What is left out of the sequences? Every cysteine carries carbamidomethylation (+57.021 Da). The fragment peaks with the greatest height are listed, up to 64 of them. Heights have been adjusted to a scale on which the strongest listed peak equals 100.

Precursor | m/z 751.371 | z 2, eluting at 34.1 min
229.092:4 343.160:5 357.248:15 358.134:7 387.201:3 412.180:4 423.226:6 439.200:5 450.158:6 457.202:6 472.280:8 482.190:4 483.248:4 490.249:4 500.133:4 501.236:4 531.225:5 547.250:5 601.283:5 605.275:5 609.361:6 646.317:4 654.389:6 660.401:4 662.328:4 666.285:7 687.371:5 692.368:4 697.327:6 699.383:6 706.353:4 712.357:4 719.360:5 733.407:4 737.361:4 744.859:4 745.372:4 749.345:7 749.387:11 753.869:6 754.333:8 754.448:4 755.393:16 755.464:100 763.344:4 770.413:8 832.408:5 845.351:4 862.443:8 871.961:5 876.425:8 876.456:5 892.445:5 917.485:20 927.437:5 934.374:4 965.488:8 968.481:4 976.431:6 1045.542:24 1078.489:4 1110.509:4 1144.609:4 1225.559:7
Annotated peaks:
b2 229.092
b3 358.134
b4 457.202
y6 699.383
y7 770.413
y8 917.485
y9 1045.542
y10 1144.609
First choice: NNEVQFAGEIQPR (0.99)
Theoretical neutral mass: 1500.7321 Da; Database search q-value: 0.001; Precursor neutral mass: 1500.727 Da; Residues whose order the peaks leave open: G8-R13

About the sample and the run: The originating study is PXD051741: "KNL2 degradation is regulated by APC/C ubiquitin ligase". Sampled organism(s): Arabidopsis thaliana. Recorded for this sample: extract: IgG bead affinity purification, in-gel tryptic digest. Peptides were produced with trypsin as the protease. Data acquired on maXis.